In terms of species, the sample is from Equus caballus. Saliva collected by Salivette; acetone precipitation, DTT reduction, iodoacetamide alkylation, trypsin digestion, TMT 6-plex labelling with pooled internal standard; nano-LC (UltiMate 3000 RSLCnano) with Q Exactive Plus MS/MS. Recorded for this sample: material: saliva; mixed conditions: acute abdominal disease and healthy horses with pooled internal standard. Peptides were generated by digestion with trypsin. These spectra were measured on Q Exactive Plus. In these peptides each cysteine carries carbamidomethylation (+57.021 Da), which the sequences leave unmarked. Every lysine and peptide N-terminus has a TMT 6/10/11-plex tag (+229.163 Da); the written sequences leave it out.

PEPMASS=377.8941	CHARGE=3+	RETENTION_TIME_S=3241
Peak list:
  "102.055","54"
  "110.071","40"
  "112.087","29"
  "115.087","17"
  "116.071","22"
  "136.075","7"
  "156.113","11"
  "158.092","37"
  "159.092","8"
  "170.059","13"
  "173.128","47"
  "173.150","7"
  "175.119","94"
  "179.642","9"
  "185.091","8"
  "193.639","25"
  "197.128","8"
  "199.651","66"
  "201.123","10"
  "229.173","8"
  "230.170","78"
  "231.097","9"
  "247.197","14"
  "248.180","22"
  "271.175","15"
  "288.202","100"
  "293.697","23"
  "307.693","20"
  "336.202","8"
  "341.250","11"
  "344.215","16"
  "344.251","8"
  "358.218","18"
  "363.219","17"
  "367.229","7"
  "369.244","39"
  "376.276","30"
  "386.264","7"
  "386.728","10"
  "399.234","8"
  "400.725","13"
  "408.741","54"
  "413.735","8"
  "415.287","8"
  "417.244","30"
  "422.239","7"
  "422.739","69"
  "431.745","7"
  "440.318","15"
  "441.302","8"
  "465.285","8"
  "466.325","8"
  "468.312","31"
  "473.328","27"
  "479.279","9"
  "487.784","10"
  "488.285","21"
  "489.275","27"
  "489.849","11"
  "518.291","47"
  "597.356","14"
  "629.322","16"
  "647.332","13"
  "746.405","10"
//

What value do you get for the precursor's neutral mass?
Taking the proton mass 1.00728 off the m/z and then multiplying by 3 gives 1130.660 Da.

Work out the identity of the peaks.
| m/z | ion |
|---|---|
| 102.055 | imm(E) |
| 112.087 | imm(R-17) |
| 158.092 | y1-17 |
| 175.119 | y1 |
| 193.639 | b1^2 |
| 230.170 | intact tag |
| 271.175 | y2-17 |
| 288.202 | y2 |
| 307.693 | b3^2 |
| 358.218 | b4^2 |
| 399.234 | y3-18 |
| 413.735 | b5-18^2 |
| 417.244 | y3 |
| 422.739 | b5^2 |
| 468.312 | b2-17 |
| 479.279 | b6^2 |
| 518.291 | y4 |
| 597.356 | b3-17 |
| 629.322 | y5-18 |
| 647.332 | y5 |
| 746.405 | y6 |

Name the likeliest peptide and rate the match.
RVETELR [secure]

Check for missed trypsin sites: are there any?
The missed-cleavage count is 1, with no cut after R1.